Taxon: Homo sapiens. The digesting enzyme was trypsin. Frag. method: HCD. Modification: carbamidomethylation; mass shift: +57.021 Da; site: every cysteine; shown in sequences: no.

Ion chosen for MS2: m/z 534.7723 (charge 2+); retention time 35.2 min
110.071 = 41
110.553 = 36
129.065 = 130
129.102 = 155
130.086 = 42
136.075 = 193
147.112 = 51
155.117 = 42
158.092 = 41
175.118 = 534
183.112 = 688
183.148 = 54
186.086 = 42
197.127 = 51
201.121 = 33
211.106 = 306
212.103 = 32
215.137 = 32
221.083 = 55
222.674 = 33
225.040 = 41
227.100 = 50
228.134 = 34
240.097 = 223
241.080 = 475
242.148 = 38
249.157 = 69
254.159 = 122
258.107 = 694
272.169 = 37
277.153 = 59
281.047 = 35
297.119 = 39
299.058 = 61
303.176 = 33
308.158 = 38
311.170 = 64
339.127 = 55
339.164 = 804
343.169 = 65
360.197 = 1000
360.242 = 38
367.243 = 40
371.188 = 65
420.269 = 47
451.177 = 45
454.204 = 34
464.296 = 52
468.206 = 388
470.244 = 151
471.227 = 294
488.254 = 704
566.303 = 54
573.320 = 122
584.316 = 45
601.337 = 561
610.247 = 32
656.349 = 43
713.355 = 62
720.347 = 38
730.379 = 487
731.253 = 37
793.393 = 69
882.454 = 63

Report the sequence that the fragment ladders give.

For the precursor at m/z 534.7723 in charge state 2+, the neutral mass is 1067.530 Da.

The y series is read from the C-terminus and starts from water plus a proton (19.018):
y1 175.118: +156.100 = R
y2 303.176: +128.058 = Q
y3 360.197: +57.021 = G
y4 488.254: +128.057 = Q
y5 601.337: +113.083 = L/I
y6 730.379: +129.042 = E
Last y ion to MH+: 338.16 = a gap (residues unknown)

The b series is read from the N-terminus and starts from a proton (1.007):
b? 211.106: +210.099 = a gap (residues unknown)
b? 339.164: +128.058 = Q
b? 468.206: +129.042 = E

From these steps alone: (210.099 Da)QELQGQR. Mass does not tell L from I, so L stands for either.

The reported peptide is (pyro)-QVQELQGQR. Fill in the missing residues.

210.099: (pyro)-QV, 210.100 by calculation
Its calculated mass is 1067.536 Da, and the precursor gives 1067.530.

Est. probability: 99%
Ions assigned: 175.118 = y1 +R, 303.176 = y2 +Q, 360.197 = y3 +G, 488.254 = y4 +Q, 601.337 = y5 +L, 730.379 = y6 +E, 211.106 = b2 +(pyro)-QV, 339.164 = b3 +Q, 468.206 = b4 +E, 158.092 = y1-NH3, 343.169 = y3-NH3, 470.244 = y4-H2O, 471.227 = y4-NH3, 584.316 = y5-NH3, 713.355 = y6-NH3, 451.177 = b4-NH3, 183.112 = a2, 311.170 = a3, 186.086 = int(QG), 228.134 = int(VQ), 240.097 = int(QE-H2O), 242.148 = int(LQ), 258.107 = int(QE), 371.188 = int(QEL)